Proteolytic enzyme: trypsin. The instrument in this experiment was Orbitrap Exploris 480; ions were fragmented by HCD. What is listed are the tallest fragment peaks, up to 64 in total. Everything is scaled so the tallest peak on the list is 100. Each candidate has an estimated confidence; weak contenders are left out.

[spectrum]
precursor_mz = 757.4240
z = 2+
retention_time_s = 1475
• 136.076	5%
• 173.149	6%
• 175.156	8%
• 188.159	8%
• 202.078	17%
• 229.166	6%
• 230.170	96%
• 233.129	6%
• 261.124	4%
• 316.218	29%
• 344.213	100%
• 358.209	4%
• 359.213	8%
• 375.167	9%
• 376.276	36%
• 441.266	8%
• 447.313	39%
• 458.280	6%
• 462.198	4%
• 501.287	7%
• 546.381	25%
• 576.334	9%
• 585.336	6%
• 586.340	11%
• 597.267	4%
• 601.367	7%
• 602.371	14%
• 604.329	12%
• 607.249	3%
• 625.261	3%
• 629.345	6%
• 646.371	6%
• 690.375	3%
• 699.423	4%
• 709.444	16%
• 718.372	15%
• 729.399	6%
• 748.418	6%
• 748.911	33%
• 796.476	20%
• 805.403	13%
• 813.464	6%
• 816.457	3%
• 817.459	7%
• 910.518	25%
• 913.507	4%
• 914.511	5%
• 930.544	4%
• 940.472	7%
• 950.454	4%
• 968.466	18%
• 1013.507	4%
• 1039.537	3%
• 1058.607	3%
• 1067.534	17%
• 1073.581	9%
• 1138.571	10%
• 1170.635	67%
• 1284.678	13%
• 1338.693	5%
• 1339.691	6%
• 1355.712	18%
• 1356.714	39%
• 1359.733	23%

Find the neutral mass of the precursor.
The m/z less the proton mass (1.00728), all multiplied by 2, is 1512.833 Da.

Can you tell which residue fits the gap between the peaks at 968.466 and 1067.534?
That is a gap of 99.068, so it matches valine (V) (residue mass 99.068).

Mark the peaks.
* 136.076 = imm(Y)
* 230.170 = cleaved tag
* 233.129 = int(PY-CO)
* 261.124 = int(PY)
* 316.218 = a(1)+
* 344.213 = b(1)+
* 375.167 = int(PYN)
* 376.276 = y(1)+
* 441.266 = b(2)+
* 447.313 = y(2)+
* 462.198 = int(PYNS)
* 546.381 = y(3)+
* 576.334 = a(3)+
* 604.329 = b(3)+
* 625.261 = int(PYNSY)
* 690.375 = a(4)+
* 709.444 = y(4)+
* 718.372 = b(4)+
* 748.418 = parent-H2O++
* 748.911 = parent-NH3++
* 796.476 = y(5)+
* 805.403 = b(5)+
* 910.518 = y(6)+
* 940.472 = a(6)+
* 950.454 = b(6)-H2O+
* 968.466 = b(6)+
* 1039.537 = a(7)+
* 1067.534 = b(7)+
* 1073.581 = y(7)+
* 1138.571 = b(8)+
* 1170.635 = y(8)+

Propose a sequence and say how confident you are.
(+229.16)-NPYNSYVAK(+229.16)
Conf.: 99%

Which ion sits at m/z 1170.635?
The peak at m/z 1170.635 is the ion y(8)+, which here means the last 8 residues (PYNSYVAK), charge 1+.

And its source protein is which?
ABC transporter ATP-binding protein (CRDW_35490, A0ABM8KAV7, Chryseobacterium gambrini), residues 226 to 234; the same sequence is also encoded elsewhere (other genes: 2).

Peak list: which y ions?
y1, y2, y3, y4, y5, y6, y7 and y8.